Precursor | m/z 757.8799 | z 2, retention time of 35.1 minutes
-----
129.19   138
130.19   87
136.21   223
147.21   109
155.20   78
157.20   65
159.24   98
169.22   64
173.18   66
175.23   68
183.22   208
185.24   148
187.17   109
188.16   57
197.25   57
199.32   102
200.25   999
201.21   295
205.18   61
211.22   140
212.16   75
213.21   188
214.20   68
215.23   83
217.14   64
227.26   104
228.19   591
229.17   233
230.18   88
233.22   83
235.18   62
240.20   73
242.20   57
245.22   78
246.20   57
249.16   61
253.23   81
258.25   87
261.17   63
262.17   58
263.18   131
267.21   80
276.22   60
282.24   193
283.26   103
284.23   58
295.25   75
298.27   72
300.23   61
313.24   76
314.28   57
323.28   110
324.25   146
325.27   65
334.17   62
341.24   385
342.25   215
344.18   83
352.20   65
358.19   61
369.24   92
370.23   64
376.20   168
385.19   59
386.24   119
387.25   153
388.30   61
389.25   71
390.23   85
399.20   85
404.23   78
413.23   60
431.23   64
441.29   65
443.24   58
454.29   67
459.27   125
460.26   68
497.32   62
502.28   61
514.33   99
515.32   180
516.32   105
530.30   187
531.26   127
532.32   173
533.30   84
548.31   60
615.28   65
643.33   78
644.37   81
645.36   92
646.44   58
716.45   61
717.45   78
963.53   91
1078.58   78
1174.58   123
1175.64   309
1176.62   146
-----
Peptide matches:
1. NLLPDMDAIQQEK [99%]
Modifications: none
Molecular formula: C64H107N17O23S
Monoisotopic mass: 1513.7446 Da
Explained intensity: 35%
Backbone bonds with an ion: 8 of 12
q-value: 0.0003
Organism: Apis mellifera
Precursor neutral mass: 1513.745 Da
Marked peaks:
147.21  y1
276.22  y2
404.23  y3
532.32  y4
645.36  y5
716.45  y6
1174.58  y10
644.37  y11^2+
228.19  b2
341.24  b3
129.19  y1-H2O
258.25  y2-H2O
386.24  y3-H2O
387.25  y3-NH3
514.33  y4-H2O
515.32  y4-NH3
211.22  b2-NH3
323.28  b3-H2O
324.25  b3-NH3
200.25  a2
313.24  a3

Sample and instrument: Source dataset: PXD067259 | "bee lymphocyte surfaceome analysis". Sample from Apis mellifera. Hemolymph hemocytes pelleted, washed with EDTA-DPBS or EDTA-ABC, cell-surface shaving with trypsin 1 h at 37°C, supernatant further digested 16 h, Omix tip cleanup; nano LC (uPAC column) on Orbitrap Exploris 240, 60 min DDA shotgun. The sample: material: hemocytes; extract: cell-surface tryptic shaving peptides. Proteolysis: trypsin. Precursors were fragmented using HCD; instrument: Orbitrap Exploris 240. Low-resolution MS/MS; allow 0.5 m/z on fragment masses.